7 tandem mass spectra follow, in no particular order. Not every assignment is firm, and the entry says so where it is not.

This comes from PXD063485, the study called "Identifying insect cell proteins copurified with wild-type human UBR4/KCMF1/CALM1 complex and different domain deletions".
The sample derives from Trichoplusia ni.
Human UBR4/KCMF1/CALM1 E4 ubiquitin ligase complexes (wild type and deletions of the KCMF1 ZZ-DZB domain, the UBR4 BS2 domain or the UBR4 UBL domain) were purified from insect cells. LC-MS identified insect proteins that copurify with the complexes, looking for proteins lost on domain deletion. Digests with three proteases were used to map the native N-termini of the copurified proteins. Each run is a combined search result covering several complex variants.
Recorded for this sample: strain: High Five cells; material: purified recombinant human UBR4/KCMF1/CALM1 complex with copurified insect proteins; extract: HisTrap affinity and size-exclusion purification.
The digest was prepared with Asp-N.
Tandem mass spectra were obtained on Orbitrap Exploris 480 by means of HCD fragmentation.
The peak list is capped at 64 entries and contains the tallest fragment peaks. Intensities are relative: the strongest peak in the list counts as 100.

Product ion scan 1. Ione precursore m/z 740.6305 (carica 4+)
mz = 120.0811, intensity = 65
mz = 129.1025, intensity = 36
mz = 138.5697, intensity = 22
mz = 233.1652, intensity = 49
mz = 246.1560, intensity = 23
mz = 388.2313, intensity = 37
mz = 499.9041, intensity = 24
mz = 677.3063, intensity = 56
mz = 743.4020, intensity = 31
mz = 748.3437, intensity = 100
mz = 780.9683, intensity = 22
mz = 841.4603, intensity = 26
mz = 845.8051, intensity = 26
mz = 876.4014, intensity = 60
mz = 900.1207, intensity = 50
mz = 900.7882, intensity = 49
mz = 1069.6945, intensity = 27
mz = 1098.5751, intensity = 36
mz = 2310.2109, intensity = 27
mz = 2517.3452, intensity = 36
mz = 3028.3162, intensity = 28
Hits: no confident match

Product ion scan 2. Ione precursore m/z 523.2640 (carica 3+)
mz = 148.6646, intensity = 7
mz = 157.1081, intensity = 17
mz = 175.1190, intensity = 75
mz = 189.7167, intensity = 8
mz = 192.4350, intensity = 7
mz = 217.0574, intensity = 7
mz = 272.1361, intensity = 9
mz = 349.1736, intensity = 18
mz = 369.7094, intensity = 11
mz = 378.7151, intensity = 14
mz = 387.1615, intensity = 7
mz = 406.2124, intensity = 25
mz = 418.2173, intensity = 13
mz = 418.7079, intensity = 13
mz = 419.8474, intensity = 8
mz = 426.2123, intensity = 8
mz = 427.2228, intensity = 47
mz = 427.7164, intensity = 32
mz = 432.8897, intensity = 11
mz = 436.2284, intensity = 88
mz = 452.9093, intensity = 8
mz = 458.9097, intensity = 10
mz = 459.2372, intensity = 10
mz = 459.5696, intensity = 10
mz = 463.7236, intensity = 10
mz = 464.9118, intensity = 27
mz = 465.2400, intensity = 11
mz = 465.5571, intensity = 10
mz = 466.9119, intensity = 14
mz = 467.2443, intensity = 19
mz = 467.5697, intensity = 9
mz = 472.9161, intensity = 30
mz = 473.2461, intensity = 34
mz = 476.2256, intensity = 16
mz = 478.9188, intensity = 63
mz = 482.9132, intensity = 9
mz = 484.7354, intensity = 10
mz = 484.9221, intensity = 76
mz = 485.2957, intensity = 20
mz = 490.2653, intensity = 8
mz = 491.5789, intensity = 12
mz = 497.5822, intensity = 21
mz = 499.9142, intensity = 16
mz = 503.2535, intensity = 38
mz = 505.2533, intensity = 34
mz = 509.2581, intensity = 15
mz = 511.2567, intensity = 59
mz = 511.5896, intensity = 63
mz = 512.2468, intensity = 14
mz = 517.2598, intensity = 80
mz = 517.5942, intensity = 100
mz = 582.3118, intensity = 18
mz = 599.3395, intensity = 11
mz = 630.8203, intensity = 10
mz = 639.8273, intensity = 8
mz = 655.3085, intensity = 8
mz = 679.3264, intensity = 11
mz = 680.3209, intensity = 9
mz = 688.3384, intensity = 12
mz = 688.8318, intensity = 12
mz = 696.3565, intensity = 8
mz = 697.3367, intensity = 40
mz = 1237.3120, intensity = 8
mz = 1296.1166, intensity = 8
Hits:
1. DGPRRDDRDGPRR [95%]
Annotated peaks:
mz = 148.6646, intensity = 7, id = unassigned
mz = 157.1081, intensity = 17, id = y1-H2O
mz = 175.1190, intensity = 75, id = y1
mz = 189.7167, intensity = 8, id = unassigned
mz = 192.4350, intensity = 7, id = unassigned
mz = 217.0574, intensity = 7, id = unassigned
mz = 272.1361, intensity = 9, id = int(RD)
mz = 349.1736, intensity = 18, id = b6(2+)
mz = 369.7094, intensity = 11, id = y6-H2O(2+)
mz = 378.7151, intensity = 14, id = y6(2+)
mz = 387.1615, intensity = 7, id = int(RDD)
mz = 406.2124, intensity = 25, id = unassigned
mz = 418.2173, intensity = 13, id = unassigned
mz = 418.7079, intensity = 13, id = unassigned
mz = 419.8474, intensity = 8, id = unassigned
mz = 426.2123, intensity = 8, id = b4
mz = 427.2228, intensity = 47, id = y7-H2O(2+)
mz = 427.7164, intensity = 32, id = y7-NH3(2+)
mz = 432.8897, intensity = 11, id = unassigned
mz = 436.2284, intensity = 88, id = y7(2+)
mz = 452.9093, intensity = 8, id = unassigned
mz = 458.9097, intensity = 10, id = unassigned
mz = 459.2372, intensity = 10, id = unassigned
mz = 459.5696, intensity = 10, id = unassigned
mz = 463.7236, intensity = 10, id = unassigned
mz = 464.9118, intensity = 27, id = unassigned
mz = 465.2400, intensity = 11, id = unassigned
mz = 465.5571, intensity = 10, id = unassigned
mz = 466.9119, intensity = 14, id = unassigned
mz = 467.2443, intensity = 19, id = unassigned
mz = 467.5697, intensity = 9, id = unassigned
mz = 472.9161, intensity = 30, id = unassigned
mz = 473.2461, intensity = 34, id = unassigned
mz = 476.2256, intensity = 16, id = b8-NH3(2+)
mz = 478.9188, intensity = 63, id = unassigned
mz = 482.9132, intensity = 9, id = unassigned
mz = 484.7354, intensity = 10, id = b8(2+)
mz = 484.9221, intensity = 76, id = y12(3+)
mz = 485.2957, intensity = 20, id = y4
mz = 490.2653, intensity = 8, id = unassigned
mz = 491.5789, intensity = 12, id = unassigned
mz = 497.5822, intensity = 21, id = unassigned
mz = 499.9142, intensity = 16, id = unassigned
mz = 503.2535, intensity = 38, id = unassigned
mz = 505.2533, intensity = 34, id = unassigned
mz = 509.2581, intensity = 15, id = unassigned
mz = 511.2567, intensity = 59, id = unassigned
mz = 511.5896, intensity = 63, id = unassigned
mz = 512.2468, intensity = 14, id = unassigned
mz = 517.2598, intensity = 80, id = precursor-H2O(3+)
mz = 517.5942, intensity = 100, id = precursor-NH3(3+)
mz = 582.3118, intensity = 18, id = b5
mz = 599.3395, intensity = 11, id = unassigned
mz = 630.8203, intensity = 10, id = unassigned
mz = 639.8273, intensity = 8, id = unassigned
mz = 655.3085, intensity = 8, id = unassigned
mz = 679.3264, intensity = 11, id = b6-H2O
mz = 680.3209, intensity = 9, id = b6-NH3
mz = 688.3384, intensity = 12, id = b12-H2O(2+)
mz = 688.8318, intensity = 12, id = b12-NH3(2+)
mz = 696.3565, intensity = 8, id = unassigned
mz = 697.3367, intensity = 40, id = b6
mz = 1237.3120, intensity = 8, id = unassigned
mz = 1296.1166, intensity = 8, id = unassigned

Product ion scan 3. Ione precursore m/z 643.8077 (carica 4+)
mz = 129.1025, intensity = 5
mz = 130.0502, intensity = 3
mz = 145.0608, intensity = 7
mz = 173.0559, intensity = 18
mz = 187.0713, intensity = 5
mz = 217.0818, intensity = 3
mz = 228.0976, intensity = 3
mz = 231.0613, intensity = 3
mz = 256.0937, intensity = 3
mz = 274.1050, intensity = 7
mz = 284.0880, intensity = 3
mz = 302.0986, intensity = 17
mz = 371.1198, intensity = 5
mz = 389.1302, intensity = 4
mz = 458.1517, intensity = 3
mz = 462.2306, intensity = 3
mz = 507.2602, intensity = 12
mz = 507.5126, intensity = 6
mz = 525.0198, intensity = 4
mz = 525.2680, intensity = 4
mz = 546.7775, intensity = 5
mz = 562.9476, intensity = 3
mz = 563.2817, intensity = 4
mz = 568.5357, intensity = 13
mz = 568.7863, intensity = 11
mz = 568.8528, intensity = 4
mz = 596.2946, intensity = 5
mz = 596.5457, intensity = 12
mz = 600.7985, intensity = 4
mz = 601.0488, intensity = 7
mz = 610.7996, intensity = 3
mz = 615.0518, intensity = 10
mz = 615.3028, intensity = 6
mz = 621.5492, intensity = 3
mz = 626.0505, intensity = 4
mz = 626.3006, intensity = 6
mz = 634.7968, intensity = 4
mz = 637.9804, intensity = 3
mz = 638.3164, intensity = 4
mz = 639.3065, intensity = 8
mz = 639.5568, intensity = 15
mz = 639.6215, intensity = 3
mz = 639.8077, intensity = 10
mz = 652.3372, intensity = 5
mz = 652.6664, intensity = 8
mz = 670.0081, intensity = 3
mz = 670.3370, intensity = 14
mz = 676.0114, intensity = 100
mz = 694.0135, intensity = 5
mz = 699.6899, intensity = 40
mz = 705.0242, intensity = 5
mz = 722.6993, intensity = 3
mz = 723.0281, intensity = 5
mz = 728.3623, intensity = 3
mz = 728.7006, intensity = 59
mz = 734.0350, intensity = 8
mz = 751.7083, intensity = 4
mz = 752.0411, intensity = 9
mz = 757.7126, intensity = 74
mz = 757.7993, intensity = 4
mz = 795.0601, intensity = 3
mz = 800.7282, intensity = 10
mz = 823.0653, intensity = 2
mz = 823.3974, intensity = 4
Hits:
1. DGESSAPNKGGPRSGGNRASVESERA [90%]
Annotated peaks:
mz = 129.1025, intensity = 5, id = unassigned
mz = 130.0502, intensity = 3, id = unassigned
mz = 145.0608, intensity = 7, id = a2
mz = 173.0559, intensity = 18, id = b2
mz = 187.0713, intensity = 5, id = int(GE)
mz = 217.0818, intensity = 3, id = int(ES)
mz = 228.0976, intensity = 3, id = unassigned
mz = 231.0613, intensity = 3, id = unassigned
mz = 256.0937, intensity = 3, id = unassigned
mz = 274.1050, intensity = 7, id = a3
mz = 284.0880, intensity = 3, id = b3-H2O
mz = 302.0986, intensity = 17, id = b3
mz = 371.1198, intensity = 5, id = b4-H2O
mz = 389.1302, intensity = 4, id = b4
mz = 458.1517, intensity = 3, id = b5-H2O
mz = 462.2306, intensity = 3, id = y4
mz = 507.2602, intensity = 12, id = unassigned
mz = 507.5126, intensity = 6, id = unassigned
mz = 525.0198, intensity = 4, id = unassigned
mz = 525.2680, intensity = 4, id = unassigned
mz = 546.7775, intensity = 5, id = unassigned
mz = 562.9476, intensity = 3, id = y17(3+)
mz = 563.2817, intensity = 4, id = y17(3+) M+1
mz = 568.5357, intensity = 13, id = y23(4+)
mz = 568.7863, intensity = 11, id = y23(4+) M+1
mz = 568.8528, intensity = 4, id = unassigned
mz = 596.2946, intensity = 5, id = unassigned
mz = 596.5457, intensity = 12, id = unassigned
mz = 600.7985, intensity = 4, id = y24(4+)
mz = 601.0488, intensity = 7, id = y24(4+) M+1
mz = 610.7996, intensity = 3, id = unassigned
mz = 615.0518, intensity = 10, id = y25(4+)
mz = 615.3028, intensity = 6, id = y25(4+) M+1
mz = 621.5492, intensity = 3, id = unassigned
mz = 626.0505, intensity = 4, id = unassigned
mz = 626.3006, intensity = 6, id = unassigned
mz = 634.7968, intensity = 4, id = unassigned
mz = 637.9804, intensity = 3, id = unassigned
mz = 638.3164, intensity = 4, id = unassigned
mz = 639.3065, intensity = 8, id = precursor-H2O(4+)
mz = 639.5568, intensity = 15, id = precursor-NH3(4+)
mz = 639.6215, intensity = 3, id = unassigned
mz = 639.8077, intensity = 10, id = precursor-NH3(4+) M+1
mz = 652.3372, intensity = 5, id = unassigned
mz = 652.6664, intensity = 8, id = unassigned
mz = 670.0081, intensity = 3, id = unassigned
mz = 670.3370, intensity = 14, id = unassigned
mz = 676.0114, intensity = 100, id = y20(3+)
mz = 694.0135, intensity = 5, id = unassigned
mz = 699.6899, intensity = 40, id = y21(3+)
mz = 705.0242, intensity = 5, id = unassigned
mz = 722.6993, intensity = 3, id = unassigned
mz = 723.0281, intensity = 5, id = unassigned
mz = 728.3623, intensity = 3, id = unassigned
mz = 728.7006, intensity = 59, id = y22(3+)
mz = 734.0350, intensity = 8, id = unassigned
mz = 751.7083, intensity = 4, id = unassigned
mz = 752.0411, intensity = 9, id = unassigned
mz = 757.7126, intensity = 74, id = y23(3+)
mz = 757.7993, intensity = 4, id = unassigned
mz = 795.0601, intensity = 3, id = unassigned
mz = 800.7282, intensity = 10, id = y24(3+)
mz = 823.0653, intensity = 2, id = unassigned
mz = 823.3974, intensity = 4, id = unassigned

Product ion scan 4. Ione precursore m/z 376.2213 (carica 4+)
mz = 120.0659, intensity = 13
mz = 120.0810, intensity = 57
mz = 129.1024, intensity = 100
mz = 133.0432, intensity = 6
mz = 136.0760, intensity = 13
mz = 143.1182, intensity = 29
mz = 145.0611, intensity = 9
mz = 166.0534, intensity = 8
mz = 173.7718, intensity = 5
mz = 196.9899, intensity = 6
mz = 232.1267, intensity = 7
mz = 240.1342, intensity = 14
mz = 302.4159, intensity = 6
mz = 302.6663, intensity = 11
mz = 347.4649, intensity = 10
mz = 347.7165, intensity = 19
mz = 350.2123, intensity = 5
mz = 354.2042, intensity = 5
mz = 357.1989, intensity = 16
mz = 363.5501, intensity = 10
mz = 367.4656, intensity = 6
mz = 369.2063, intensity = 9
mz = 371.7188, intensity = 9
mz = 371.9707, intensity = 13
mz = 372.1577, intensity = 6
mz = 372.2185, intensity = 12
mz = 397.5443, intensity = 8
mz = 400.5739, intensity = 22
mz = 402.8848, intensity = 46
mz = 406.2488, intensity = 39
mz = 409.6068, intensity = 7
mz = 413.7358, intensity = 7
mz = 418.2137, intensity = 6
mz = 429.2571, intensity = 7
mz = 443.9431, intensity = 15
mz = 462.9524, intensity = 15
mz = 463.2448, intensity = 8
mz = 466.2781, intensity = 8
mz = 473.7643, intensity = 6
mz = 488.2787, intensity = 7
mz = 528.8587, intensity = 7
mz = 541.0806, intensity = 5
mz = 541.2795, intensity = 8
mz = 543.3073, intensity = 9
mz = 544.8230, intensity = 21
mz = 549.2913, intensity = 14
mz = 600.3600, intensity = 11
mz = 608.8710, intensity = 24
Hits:
1. DGIKLRKVEKRC(cam) [95%]
Annotated peaks:
mz = 120.0659, intensity = 13, id = unassigned
mz = 120.0810, intensity = 57, id = unassigned
mz = 129.1024, intensity = 100, id = unassigned
mz = 133.0432, intensity = 6, id = immonium C(cam)
mz = 136.0760, intensity = 13, id = unassigned
mz = 143.1182, intensity = 29, id = unassigned
mz = 145.0611, intensity = 9, id = a2
mz = 166.0534, intensity = 8, id = unassigned
mz = 173.7718, intensity = 5, id = unassigned
mz = 196.9899, intensity = 6, id = unassigned
mz = 232.1267, intensity = 7, id = y3(2+)
mz = 240.1342, intensity = 14, id = unassigned
mz = 302.4159, intensity = 6, id = unassigned
mz = 302.6663, intensity = 11, id = unassigned
mz = 347.4649, intensity = 10, id = y11(4+)
mz = 347.7165, intensity = 19, id = unassigned
mz = 350.2123, intensity = 5, id = unassigned
mz = 354.2042, intensity = 5, id = unassigned
mz = 357.1989, intensity = 16, id = unassigned
mz = 363.5501, intensity = 10, id = y8(3+)
mz = 367.4656, intensity = 6, id = unassigned
mz = 369.2063, intensity = 9, id = unassigned
mz = 371.7188, intensity = 9, id = precursor-H2O(4+)
mz = 371.9707, intensity = 13, id = precursor-H2O(4+) M+1
mz = 372.1577, intensity = 6, id = unassigned
mz = 372.2185, intensity = 12, id = precursor-H2O(4+) M+2
mz = 397.5443, intensity = 8, id = unassigned
mz = 400.5739, intensity = 22, id = unassigned
mz = 402.8848, intensity = 46, id = unassigned
mz = 406.2488, intensity = 39, id = y9(3+)
mz = 409.6068, intensity = 7, id = unassigned
mz = 413.7358, intensity = 7, id = unassigned
mz = 418.2137, intensity = 6, id = unassigned
mz = 429.2571, intensity = 7, id = unassigned
mz = 443.9431, intensity = 15, id = y10(3+)
mz = 462.9524, intensity = 15, id = y11(3+)
mz = 463.2448, intensity = 8, id = y3
mz = 466.2781, intensity = 8, id = unassigned
mz = 473.7643, intensity = 6, id = unassigned
mz = 488.2787, intensity = 7, id = y7(2+)
mz = 528.8587, intensity = 7, id = unassigned
mz = 541.0806, intensity = 5, id = unassigned
mz = 541.2795, intensity = 8, id = unassigned
mz = 543.3073, intensity = 9, id = unassigned
mz = 544.8230, intensity = 21, id = y8(2+)
mz = 549.2913, intensity = 14, id = unassigned
mz = 600.3600, intensity = 11, id = y9-NH3(2+)
mz = 608.8710, intensity = 24, id = y9(2+)

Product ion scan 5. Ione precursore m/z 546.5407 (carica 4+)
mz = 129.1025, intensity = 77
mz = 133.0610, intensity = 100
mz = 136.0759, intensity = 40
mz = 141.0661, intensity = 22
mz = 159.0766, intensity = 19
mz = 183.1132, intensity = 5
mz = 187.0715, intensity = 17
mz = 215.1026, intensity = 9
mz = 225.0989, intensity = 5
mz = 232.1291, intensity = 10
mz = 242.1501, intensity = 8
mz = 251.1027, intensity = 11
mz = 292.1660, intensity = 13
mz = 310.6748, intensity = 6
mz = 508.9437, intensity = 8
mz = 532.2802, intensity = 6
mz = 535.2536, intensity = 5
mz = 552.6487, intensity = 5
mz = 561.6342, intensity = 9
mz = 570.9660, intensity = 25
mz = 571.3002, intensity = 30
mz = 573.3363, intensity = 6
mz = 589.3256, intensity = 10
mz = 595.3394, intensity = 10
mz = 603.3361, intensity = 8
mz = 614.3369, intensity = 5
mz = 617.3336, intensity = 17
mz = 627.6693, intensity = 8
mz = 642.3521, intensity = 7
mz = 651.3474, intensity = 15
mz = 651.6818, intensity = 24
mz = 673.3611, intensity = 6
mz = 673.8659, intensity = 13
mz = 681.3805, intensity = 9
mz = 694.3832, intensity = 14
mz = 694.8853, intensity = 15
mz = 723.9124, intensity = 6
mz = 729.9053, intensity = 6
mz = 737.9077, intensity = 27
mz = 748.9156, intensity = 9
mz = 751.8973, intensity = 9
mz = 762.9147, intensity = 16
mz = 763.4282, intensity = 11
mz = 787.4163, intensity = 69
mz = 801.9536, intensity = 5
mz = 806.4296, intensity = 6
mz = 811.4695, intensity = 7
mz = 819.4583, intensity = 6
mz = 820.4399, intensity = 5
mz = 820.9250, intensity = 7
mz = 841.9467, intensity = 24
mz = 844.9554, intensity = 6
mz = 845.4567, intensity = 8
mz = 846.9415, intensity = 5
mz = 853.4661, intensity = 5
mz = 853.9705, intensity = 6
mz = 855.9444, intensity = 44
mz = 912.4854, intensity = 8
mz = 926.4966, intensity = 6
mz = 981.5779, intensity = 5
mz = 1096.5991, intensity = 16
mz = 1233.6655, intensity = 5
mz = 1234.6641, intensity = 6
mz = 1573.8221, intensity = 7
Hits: not identified

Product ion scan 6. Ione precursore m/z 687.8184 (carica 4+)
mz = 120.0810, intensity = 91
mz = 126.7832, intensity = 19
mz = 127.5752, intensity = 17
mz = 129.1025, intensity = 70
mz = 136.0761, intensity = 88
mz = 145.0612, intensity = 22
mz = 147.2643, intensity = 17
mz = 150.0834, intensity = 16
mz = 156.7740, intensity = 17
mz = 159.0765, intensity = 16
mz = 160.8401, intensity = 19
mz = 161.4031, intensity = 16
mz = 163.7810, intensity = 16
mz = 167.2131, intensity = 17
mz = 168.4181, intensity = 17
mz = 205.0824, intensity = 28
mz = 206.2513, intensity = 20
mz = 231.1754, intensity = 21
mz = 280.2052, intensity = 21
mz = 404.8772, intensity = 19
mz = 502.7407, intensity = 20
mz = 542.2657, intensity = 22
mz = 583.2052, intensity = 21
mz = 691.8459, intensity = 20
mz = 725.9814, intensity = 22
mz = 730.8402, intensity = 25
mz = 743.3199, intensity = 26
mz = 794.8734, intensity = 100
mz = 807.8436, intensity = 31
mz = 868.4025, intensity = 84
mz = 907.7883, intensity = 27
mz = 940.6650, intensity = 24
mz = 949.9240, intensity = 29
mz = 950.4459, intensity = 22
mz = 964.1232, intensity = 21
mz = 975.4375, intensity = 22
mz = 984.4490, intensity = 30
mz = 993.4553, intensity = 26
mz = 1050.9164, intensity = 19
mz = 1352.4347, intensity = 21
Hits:
1. DKNKC(cam)NVRNMAEAGFYSVATGTEDA [90%]
Annotated peaks:
mz = 120.0810, intensity = 91, id = immonium F
mz = 126.7832, intensity = 19, id = unassigned
mz = 127.5752, intensity = 17, id = unassigned
mz = 129.1025, intensity = 70, id = unassigned
mz = 136.0761, intensity = 88, id = immonium Y
mz = 145.0612, intensity = 22, id = unassigned
mz = 147.2643, intensity = 17, id = unassigned
mz = 150.0834, intensity = 16, id = unassigned
mz = 156.7740, intensity = 17, id = unassigned
mz = 159.0765, intensity = 16, id = int(TG)
mz = 160.8401, intensity = 19, id = unassigned
mz = 161.4031, intensity = 16, id = unassigned
mz = 163.7810, intensity = 16, id = unassigned
mz = 167.2131, intensity = 17, id = unassigned
mz = 168.4181, intensity = 17, id = unassigned
mz = 205.0824, intensity = 28, id = y2
mz = 206.2513, intensity = 20, id = unassigned
mz = 231.1754, intensity = 21, id = unassigned
mz = 280.2052, intensity = 21, id = unassigned
mz = 404.8772, intensity = 19, id = unassigned
mz = 502.7407, intensity = 20, id = unassigned
mz = 542.2657, intensity = 22, id = unassigned
mz = 583.2052, intensity = 21, id = unassigned
mz = 691.8459, intensity = 20, id = unassigned
mz = 725.9814, intensity = 22, id = unassigned
mz = 730.8402, intensity = 25, id = b12(2+)
mz = 743.3199, intensity = 26, id = b6-NH3
mz = 794.8734, intensity = 100, id = b14(2+)
mz = 807.8436, intensity = 31, id = unassigned
mz = 868.4025, intensity = 84, id = b15(2+)
mz = 907.7883, intensity = 27, id = unassigned
mz = 940.6650, intensity = 24, id = unassigned
mz = 949.9240, intensity = 29, id = b16(2+)
mz = 950.4459, intensity = 22, id = unassigned
mz = 964.1232, intensity = 21, id = unassigned
mz = 975.4375, intensity = 22, id = unassigned
mz = 984.4490, intensity = 30, id = b17-H2O(2+)
mz = 993.4553, intensity = 26, id = b17(2+)
mz = 1050.9164, intensity = 19, id = unassigned
mz = 1352.4347, intensity = 21, id = unassigned

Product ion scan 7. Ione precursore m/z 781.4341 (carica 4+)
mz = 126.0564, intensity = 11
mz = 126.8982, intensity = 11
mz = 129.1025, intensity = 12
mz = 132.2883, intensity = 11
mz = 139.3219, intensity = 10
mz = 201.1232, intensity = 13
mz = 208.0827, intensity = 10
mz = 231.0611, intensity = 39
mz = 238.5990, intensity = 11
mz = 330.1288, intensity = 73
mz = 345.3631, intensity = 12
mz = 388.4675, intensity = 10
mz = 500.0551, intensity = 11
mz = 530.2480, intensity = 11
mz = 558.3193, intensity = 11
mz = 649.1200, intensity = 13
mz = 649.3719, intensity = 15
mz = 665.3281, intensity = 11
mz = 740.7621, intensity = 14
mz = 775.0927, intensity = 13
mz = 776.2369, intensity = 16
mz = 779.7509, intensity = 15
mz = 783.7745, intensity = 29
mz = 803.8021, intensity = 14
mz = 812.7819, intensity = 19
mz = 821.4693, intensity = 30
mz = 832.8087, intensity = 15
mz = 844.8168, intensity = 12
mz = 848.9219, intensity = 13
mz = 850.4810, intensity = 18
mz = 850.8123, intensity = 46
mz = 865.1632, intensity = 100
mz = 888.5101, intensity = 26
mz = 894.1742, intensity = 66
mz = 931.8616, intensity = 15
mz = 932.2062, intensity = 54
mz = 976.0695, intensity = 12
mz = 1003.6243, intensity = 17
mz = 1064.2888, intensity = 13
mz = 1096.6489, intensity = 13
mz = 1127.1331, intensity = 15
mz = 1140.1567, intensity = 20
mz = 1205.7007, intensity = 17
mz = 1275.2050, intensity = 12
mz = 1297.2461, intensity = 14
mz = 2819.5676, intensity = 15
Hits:
1. DDVLSPSSQSTPTKKRSGRLAAKPQLELI [90%]
Annotated peaks:
mz = 126.0564, intensity = 11, id = unassigned
mz = 126.8982, intensity = 11, id = unassigned
mz = 129.1025, intensity = 12, id = unassigned
mz = 132.2883, intensity = 11, id = unassigned
mz = 139.3219, intensity = 10, id = unassigned
mz = 201.1232, intensity = 13, id = unassigned
mz = 208.0827, intensity = 10, id = unassigned
mz = 231.0611, intensity = 39, id = b2
mz = 238.5990, intensity = 11, id = unassigned
mz = 330.1288, intensity = 73, id = b3
mz = 345.3631, intensity = 12, id = unassigned
mz = 388.4675, intensity = 10, id = unassigned
mz = 500.0551, intensity = 11, id = unassigned
mz = 530.2480, intensity = 11, id = b5
mz = 558.3193, intensity = 11, id = unassigned
mz = 649.1200, intensity = 13, id = unassigned
mz = 649.3719, intensity = 15, id = unassigned
mz = 665.3281, intensity = 11, id = unassigned
mz = 740.7621, intensity = 14, id = unassigned
mz = 775.0927, intensity = 13, id = unassigned
mz = 776.2369, intensity = 16, id = unassigned
mz = 779.7509, intensity = 15, id = unassigned
mz = 783.7745, intensity = 29, id = unassigned
mz = 803.8021, intensity = 14, id = y22(3+)
mz = 812.7819, intensity = 19, id = unassigned
mz = 821.4693, intensity = 30, id = unassigned
mz = 832.8087, intensity = 15, id = y23(3+)
mz = 844.8168, intensity = 12, id = unassigned
mz = 848.9219, intensity = 13, id = unassigned
mz = 850.4810, intensity = 18, id = unassigned
mz = 850.8123, intensity = 46, id = unassigned
mz = 865.1632, intensity = 100, id = y24(3+)
mz = 888.5101, intensity = 26, id = unassigned
mz = 894.1742, intensity = 66, id = y25(3+)
mz = 931.8616, intensity = 15, id = y26(3+)
mz = 932.2062, intensity = 54, id = unassigned
mz = 976.0695, intensity = 12, id = unassigned
mz = 1003.6243, intensity = 17, id = y18(2+)
mz = 1064.2888, intensity = 13, id = unassigned
mz = 1096.6489, intensity = 13, id = unassigned
mz = 1127.1331, intensity = 15, id = unassigned
mz = 1140.1567, intensity = 20, id = unassigned
mz = 1205.7007, intensity = 17, id = unassigned
mz = 1275.2050, intensity = 12, id = unassigned
mz = 1297.2461, intensity = 14, id = y24(2+)
mz = 2819.5676, intensity = 15, id = unassigned